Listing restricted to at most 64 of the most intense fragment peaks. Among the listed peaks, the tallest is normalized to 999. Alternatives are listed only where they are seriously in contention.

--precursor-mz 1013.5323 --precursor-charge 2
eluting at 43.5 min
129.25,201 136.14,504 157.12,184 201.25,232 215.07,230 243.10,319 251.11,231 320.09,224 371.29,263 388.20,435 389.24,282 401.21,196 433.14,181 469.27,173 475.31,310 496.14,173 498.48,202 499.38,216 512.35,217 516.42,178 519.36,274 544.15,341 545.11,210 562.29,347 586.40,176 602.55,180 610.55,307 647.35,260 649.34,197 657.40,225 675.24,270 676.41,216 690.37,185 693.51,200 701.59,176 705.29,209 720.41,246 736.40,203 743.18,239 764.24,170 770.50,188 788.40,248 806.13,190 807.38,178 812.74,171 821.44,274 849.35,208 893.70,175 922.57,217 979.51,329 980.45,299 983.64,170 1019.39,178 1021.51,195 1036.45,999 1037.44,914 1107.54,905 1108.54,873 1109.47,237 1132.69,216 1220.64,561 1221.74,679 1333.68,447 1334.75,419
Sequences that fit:
- ELYSSILLAGGTSSMQQLK: secure, 99%
Chemical formula: C88H148N22O30S | Intensity explained: 38% | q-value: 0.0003 | Stretches of unproven order: E1-L2, Y3-I6, Q17-K19
Ion assignments: {"y3": 388.20, "y4": 516.42, "y5": 647.35, "y7": 821.44, "y8": 922.57, "y9": 979.51, "y10": 1036.45, "y11": 1107.54, "y12": 1220.64, "y13": 1333.68, "b2": 243.10, "y3-17": 371.29, "b5-18": 562.29, "b6-18": 675.24, "b7-18": 788.40, "a2": 215.07, "imm(Y)": 136.14, "y13 isotope": 1334.75}

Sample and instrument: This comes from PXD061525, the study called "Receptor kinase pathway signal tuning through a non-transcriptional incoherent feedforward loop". The sample derives from Arabidopsis thaliana. The proteins had been digested by trypsin. The instrument was Orbitrap Fusion. Fragment masses are of low resolution, good to about 0.5 m/z.